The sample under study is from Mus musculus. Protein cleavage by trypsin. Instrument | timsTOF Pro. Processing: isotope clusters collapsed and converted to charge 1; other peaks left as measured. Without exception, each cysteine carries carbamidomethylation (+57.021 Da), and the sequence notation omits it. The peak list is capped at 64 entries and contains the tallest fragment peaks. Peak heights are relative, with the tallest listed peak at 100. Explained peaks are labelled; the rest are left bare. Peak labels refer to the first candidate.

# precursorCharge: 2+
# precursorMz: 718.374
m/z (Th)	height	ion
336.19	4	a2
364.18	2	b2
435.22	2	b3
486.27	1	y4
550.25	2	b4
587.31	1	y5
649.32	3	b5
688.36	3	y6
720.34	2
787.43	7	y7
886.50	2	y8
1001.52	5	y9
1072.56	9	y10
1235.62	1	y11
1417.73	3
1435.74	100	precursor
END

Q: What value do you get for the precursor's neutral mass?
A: The neutral mass is 1434.733 Da, from (m/z − 1.00728) × 2.

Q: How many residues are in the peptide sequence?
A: 12 residues long.

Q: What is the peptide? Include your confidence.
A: {"K[Lactyl]YADVVTTTTHK": 0.90}